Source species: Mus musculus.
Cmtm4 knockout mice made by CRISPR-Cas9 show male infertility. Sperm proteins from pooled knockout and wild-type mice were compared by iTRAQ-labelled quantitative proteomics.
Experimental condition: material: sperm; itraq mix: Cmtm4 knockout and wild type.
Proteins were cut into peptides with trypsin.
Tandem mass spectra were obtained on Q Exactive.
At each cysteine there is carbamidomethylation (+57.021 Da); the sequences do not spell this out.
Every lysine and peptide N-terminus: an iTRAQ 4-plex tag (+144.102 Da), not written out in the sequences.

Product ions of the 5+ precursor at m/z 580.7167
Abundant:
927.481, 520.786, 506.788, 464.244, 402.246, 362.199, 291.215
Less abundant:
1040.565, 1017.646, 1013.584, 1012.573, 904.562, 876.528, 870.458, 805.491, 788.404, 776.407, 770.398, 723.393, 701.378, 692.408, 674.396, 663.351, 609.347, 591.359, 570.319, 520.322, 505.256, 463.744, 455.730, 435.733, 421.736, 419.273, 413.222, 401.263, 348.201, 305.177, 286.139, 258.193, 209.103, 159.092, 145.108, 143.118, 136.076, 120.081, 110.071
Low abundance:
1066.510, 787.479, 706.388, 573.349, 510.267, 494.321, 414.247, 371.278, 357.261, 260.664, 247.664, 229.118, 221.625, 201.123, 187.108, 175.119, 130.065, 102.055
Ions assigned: 102.06 is immonium E; 110.07 is immonium H; 120.08 is immonium F; 145.11 is cleaved tag; 201.12 is int(TV); 209.10 is int(HA); 229.12 is int(VE); 247.66 is b3(2+); 260.66 is y3(2+); 286.14 is int(VEG); 291.22 is y1; 305.18 is b4(2+); 357.26 is b2; 362.20 is b5(2+); 401.26 is y2-H2O; 402.25 is y2-NH3; 419.27 is y2; 435.73 is b6(2+); 455.73 is b7-NH3(2+); 464.24 is b7(2+); 494.32 is b3; 520.32 is y3; 520.79 is b8(2+); 570.32 is b9(2+); 573.35 is y4-H2O; 591.36 is y4; 609.35 is b4; 663.35 is b11(2+); 674.40 is y5-H2O; 692.41 is y5; 723.39 is b5; 787.48 is y6-H2O; 805.49 is y6; 870.46 is b6; 876.53 is y7; 927.48 is b7; 1012.57 is a8; 1013.58 is y8; 1040.57 is b8
Top hit: VIHDNFGIVEGLM[+15.9949]TTVHAITATQK [0.99]
Modifications: oxidation on M13 | Formula: C123[13C]6H211N33[15N]2O38S | Monoisotopic mass: 2898.5517 Da | Error: -1.6 ppm | Share of listed intensity explained: 72% | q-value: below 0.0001 | Neutral mass: 2898.547 Da